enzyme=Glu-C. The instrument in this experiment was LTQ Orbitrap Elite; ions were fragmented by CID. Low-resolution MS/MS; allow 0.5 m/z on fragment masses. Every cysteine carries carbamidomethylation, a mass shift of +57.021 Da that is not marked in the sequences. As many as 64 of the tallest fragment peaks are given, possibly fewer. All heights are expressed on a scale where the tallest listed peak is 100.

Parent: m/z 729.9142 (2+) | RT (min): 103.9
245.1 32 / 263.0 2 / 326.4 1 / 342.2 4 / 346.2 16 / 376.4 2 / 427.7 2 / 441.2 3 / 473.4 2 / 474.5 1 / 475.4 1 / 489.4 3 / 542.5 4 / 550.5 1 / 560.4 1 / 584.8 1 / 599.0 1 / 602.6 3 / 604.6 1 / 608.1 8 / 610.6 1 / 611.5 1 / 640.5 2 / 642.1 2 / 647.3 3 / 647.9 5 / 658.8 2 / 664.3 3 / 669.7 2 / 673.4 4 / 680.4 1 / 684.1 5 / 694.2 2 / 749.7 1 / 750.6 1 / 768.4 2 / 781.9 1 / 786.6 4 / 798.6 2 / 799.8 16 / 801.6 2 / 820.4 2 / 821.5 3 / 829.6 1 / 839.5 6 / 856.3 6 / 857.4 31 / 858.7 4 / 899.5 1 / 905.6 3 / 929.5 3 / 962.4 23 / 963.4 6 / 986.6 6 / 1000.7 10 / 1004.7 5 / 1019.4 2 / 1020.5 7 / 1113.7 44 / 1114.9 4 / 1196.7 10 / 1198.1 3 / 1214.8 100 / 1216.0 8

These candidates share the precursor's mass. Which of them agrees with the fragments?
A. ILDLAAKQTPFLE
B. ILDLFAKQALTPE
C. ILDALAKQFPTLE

B, which is ILDLFAKQALTPE.

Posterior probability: 99%
Peaks accounted for: 245.1 -> y2, 342.2 -> b3, 346.2 -> y3, 441.2 -> y4-H2O, 608.1 -> b11^2 or y11-H2O^2, 673.4 -> b6, 768.4 -> y7-H2O, 801.6 -> b7, 839.5 -> y8-H2O, 857.4 -> y8, 929.5 -> b8, 986.6 -> y9-H2O, 1000.7 -> b9, 1113.7 -> b10, 1114.9 -> b10 isotope, 1196.7 -> b11-H2O, 1214.8 -> b11